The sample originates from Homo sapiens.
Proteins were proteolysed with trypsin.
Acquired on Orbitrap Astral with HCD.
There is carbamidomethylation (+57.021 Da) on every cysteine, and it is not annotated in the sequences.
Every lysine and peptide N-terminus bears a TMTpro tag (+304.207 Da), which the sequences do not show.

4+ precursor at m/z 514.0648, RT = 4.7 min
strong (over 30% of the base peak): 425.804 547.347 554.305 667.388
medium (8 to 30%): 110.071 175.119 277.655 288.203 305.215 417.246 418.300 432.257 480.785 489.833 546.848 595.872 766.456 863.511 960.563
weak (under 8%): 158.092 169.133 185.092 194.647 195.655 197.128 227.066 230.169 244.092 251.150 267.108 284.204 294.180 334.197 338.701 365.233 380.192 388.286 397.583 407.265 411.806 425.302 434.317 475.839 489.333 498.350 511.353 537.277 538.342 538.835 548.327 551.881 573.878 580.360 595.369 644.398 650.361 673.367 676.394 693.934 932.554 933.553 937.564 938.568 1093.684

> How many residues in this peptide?
Its length is 12 residues.

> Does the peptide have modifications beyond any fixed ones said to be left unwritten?
Nope.

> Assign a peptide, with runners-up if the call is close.
LKQDPPVIHELR [0.99]

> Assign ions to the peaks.
110.071 [imm H] | 158.092 [y1-NH3] | 169.133 [int PV-CO] | 175.119 [y1] | 197.128 [int PV] | 244.092 [int QD] | 251.150 [int IH] | 267.108 [int HE] | 277.655 [y4(2+)] | 288.203 [y2] | 294.180 [int PPV] | 305.215 [whole tag] | 334.197 [y5(2+)] | 380.192 [int IHE] | 407.265 [int PPVI] | 417.246 [y3] | 418.300 [b1] | 425.804 [b2(2+)] | 432.257 [y7(2+)] | 480.785 [y8(2+)] | 489.833 [b3(2+)] | 537.277 [y4-NH3] | 538.342 [b4-H2O(2+)] | 538.835 [b4-NH3(2+)] | 547.347 [b4(2+)] | 554.305 [y4] | 595.872 [b5(2+)] | 644.398 [b6(2+)] | 650.361 [y5-NH3] | 667.388 [y5] | 673.367 [int PPVIHE] | 676.394 [int KQD] | 693.934 [b7(2+)] | 766.456 [y6] | 863.511 [y7] | 960.563 [y8] | 1093.684 [b4]